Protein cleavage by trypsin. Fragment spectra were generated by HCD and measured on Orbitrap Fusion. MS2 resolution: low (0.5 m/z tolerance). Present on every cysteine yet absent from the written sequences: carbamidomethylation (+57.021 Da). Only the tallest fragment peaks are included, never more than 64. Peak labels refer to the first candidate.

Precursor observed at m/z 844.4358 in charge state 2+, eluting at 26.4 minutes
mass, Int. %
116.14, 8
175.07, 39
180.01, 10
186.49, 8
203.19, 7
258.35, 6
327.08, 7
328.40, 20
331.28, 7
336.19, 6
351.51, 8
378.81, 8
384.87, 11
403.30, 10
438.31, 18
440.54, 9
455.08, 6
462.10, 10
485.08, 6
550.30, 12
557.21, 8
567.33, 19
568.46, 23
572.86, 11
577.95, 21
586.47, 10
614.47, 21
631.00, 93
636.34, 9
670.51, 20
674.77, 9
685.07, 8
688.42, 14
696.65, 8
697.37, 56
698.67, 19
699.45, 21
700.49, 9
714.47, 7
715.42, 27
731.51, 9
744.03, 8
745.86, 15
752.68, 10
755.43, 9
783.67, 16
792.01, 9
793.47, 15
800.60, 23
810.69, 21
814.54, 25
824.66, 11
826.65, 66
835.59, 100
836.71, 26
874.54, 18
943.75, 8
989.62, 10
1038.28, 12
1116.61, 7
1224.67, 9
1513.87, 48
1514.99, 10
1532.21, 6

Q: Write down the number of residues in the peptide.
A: 14 residues.

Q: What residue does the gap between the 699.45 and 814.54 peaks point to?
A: The peaks are 115.09 apart, matching aspartate (D) with residue mass 115.03.

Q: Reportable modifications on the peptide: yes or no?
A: No, there is none to report.

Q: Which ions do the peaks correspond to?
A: 175.07: y1 +R, 403.30: y3 +LD, 874.54: y7, 989.62: y8 +D, 631.00: y10²⁺ +RD, 688.42: y11²⁺ +D, 752.68: y12²⁺ +K, 699.45: b6, 814.54: b7 +D, 1513.87: b13, 567.33: b5-NH3, 835.59: precursor-H2O²⁺, 700.49: b6 M+1, 1514.99: b13 M+1

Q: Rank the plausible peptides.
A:
#1 LAKDRDDEQTILDR: 99%

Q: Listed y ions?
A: y1, y3, y7, y8, y10, y11 and y12.

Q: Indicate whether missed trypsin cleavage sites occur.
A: The enzyme failed to cut after K3 and R5, giving a count of 2.

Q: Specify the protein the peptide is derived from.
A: DNA-directed RNA polymerase subunit beta (rpoB, A9W8N8), residues 963 to 976.

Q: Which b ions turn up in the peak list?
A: b6, b7 and b13.